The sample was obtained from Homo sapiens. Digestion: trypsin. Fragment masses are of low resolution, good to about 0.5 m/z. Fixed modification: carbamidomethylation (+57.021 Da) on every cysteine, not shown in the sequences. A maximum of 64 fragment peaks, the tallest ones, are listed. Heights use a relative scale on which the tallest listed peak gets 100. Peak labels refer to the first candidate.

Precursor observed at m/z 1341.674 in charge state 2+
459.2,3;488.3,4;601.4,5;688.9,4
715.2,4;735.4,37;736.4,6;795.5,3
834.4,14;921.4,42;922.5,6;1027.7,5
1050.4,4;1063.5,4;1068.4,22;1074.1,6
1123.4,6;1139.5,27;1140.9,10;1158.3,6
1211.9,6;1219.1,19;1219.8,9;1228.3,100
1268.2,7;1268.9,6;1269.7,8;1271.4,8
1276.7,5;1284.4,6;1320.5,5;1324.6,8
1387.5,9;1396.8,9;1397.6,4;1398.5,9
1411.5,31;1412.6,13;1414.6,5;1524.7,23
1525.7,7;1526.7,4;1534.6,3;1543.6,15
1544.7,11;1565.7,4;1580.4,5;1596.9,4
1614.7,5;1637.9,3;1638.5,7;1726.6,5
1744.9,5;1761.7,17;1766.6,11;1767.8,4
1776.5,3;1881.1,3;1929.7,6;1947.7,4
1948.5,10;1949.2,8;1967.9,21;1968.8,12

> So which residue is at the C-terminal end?
It is arginine (R).

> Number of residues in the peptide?
Number of residues: 23.

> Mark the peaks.
735.4 -> y_6; 834.4 -> y_7; 921.4 -> y_8; 1068.4 -> y_9; 1139.5 -> y_10; 1411.5 -> y_12; 1524.7 -> y_13; 1637.9 -> y_14; 1766.6 -> y_15; 1967.9 -> y_17; 1228.3 -> y_21^2; 715.2 -> b_6; 1158.3 -> b_10; 1271.4 -> b_11; 1414.6 -> b_12; 1543.6 -> b_13; 1614.7 -> b_14; 1761.7 -> b_15; 1947.7 -> b_17; 1050.4 -> y_9-18; 1219.1 -> y_21-18^2; 1397.6 -> b_12-17; 1596.9 -> b_14-18; 1744.9 -> b_15-17; 736.4 -> y_6 iso1; 922.5 -> y_8 iso1; 1412.6 -> y_12 iso1; 1544.7 -> b_13 iso1; 1767.8 -> y_15 iso1; 1968.8 -> y_17 iso1

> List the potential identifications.
NLPQYVSNELLE[Methyl]EAFSVFGQVER
P(correct): 90%

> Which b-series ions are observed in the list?
b6, b10, b11, b12, b13, b14, b15 and b17.